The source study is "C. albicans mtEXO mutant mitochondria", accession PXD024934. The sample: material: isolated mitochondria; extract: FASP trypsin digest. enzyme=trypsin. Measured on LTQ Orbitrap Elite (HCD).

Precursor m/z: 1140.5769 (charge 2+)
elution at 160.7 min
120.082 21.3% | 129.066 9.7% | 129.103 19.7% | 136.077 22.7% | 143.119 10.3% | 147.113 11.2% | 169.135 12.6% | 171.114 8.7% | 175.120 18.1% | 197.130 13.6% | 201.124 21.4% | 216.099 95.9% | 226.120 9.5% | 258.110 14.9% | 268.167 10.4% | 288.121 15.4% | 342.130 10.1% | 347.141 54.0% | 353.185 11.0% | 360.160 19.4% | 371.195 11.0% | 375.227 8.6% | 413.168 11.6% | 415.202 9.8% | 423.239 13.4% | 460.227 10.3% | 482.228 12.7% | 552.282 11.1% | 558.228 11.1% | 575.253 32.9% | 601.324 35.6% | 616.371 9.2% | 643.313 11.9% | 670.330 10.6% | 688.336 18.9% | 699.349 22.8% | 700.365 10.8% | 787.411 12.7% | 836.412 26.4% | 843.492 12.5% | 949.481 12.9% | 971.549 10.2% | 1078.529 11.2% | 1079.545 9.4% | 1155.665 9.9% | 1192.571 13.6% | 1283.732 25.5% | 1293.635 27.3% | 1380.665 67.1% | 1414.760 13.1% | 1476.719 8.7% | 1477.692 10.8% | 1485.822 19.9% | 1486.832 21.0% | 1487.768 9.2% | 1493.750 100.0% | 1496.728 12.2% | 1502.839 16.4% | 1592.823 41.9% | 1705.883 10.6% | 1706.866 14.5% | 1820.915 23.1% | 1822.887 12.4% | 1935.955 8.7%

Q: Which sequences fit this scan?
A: TNMLDLVLSTNELHFETFR
Probability correct: 99%

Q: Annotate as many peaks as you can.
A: 120.082 -> imm. F; 175.120 -> y1; 201.124 -> int. LS; 216.099 -> b2; 347.141 -> b3; 360.160 -> int. MLD; 423.239 -> y3; 460.227 -> b4; 552.282 -> y4; 558.228 -> b5-NH3; 575.253 -> b5; 670.330 -> b6-H2O; 688.336 -> b6; 699.349 -> y5; 787.411 -> b7; 836.412 -> y6; 949.481 -> y7; 1078.529 -> y8; 1192.571 -> y9; 1293.635 -> y10; 1380.665 -> y11; 1476.719 -> y12-NH3; 1493.750 -> y12; 1592.823 -> y13; 1705.883 -> y14; 1820.915 -> y15

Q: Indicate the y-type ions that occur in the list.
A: y1, y3, y4, y5, y6, y7, y8, y9, y10, y11, y12, y13, y14 and y15.

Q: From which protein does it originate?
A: Septin (CDC12, A0A1D8PCY5), residues 272 to 290.

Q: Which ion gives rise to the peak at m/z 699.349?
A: m/z 699.349 corresponds to y5, i.e. the last 5 residues (FETFR), charge 1+.